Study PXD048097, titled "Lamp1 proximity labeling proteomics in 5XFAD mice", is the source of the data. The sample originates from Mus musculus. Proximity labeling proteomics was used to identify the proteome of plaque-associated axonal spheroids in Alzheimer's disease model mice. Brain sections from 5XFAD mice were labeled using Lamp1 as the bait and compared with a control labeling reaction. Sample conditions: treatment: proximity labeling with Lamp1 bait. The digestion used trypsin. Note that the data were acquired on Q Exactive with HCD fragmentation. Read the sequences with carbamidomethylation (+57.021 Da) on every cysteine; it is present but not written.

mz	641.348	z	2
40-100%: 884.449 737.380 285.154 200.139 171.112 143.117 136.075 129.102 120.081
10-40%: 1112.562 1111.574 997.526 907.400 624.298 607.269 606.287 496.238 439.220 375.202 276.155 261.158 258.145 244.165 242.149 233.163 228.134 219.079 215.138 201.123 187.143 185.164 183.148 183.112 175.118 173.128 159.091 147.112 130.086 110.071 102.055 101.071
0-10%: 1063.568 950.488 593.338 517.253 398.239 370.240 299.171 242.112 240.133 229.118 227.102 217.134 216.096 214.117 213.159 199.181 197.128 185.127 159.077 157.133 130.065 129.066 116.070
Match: AVNLFLQGYEK
Est. probability: 99%
Monoisotopic mass: 1280.6765 Da
Cleavages seen: 9 of 10
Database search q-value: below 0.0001
From protein: Ryanodine receptor 2 (Ryr2, E9Q401)
Neutral mass: 1280.681 Da
Stretches of unproven order: A1-V2
Annotation:
- 143.117: a2
- 120.081: Imm-F
- 884.449: y7
- 285.154: b3
- 129.102: y1-18
- 171.112: b2
- 136.075: Imm-Y
- 737.380: y6
- 200.139: internal NL-28
- 496.238: y4
- 147.112: y1
- 1111.574: y9
- 101.071: Imm-Q
- 228.134: internal NL
- 997.526: y8
- 130.086: y1-17
- 261.158: internal LF
- 607.269: y5-17
- 624.298: y5
- 102.055: Imm-E
- 233.163: internal LF-28
- 375.202: internal NLF
- 258.145: y2-18
- 439.220: y3
- 242.149: internal LQ
- 276.155: y2
- 606.287: y5-18
- 398.239: b4
- 299.171: internal LQG
- 214.117: internal VN